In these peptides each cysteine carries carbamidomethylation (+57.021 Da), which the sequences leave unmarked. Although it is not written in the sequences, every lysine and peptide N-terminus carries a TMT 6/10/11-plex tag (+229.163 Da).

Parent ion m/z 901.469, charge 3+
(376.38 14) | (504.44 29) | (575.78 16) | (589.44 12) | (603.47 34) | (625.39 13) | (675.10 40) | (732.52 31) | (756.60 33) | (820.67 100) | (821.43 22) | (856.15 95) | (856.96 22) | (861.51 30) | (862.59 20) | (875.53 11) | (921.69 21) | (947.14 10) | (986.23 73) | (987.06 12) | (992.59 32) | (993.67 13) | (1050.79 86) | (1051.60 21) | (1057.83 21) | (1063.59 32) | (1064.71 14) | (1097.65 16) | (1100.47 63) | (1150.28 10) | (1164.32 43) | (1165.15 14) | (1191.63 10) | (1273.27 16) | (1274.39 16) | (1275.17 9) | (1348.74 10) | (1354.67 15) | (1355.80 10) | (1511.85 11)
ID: IMDRFEEVVYQAMEEVQK - 99%
Calculated monoisotopic mass: 2701.3861 Da | Source protein: Transforming acidic coiled-coil-containing protein 3 (TACC3, Q9Y6A5) | Taxon: Homo sapiens | Neutral mass: 2701.385 Da | Order not shown by the fragments: I1-D3, R4-E7
Fragment assignments: 376.38 [y1], 504.44 [y2], 575.78 [b7^2], 589.44 [b3], 603.47 [y3], 625.39 [b8^2], 675.10 [b9^2], 732.52 [y4], 756.60 [b10^2], 820.67 [b11^2], 856.15 [b12^2], 861.51 [y5], 862.59 [y5 isotope], 875.53 [b5-17], 921.69 [b13^2], 986.23 [b14^2], 992.59 [y6], 993.67 [y6 isotope], 1050.79 [b15^2], 1057.83 [y15^2], 1063.59 [y7], 1064.71 [y7 isotope], 1100.47 [b16^2], 1164.32 [b17^2], 1191.63 [y8], 1348.74 [b9], 1354.67 [y9], 1355.80 [y9 isotope], 1511.85 [b10]

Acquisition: Sampled organism(s): Homo sapiens. Proteins were subjected to digestion with trypsin. Instrument and fragmentation method: Orbitrap Fusion Lumos, CID. Fragments were measured at unit resolution, so match them within 0.5 m/z.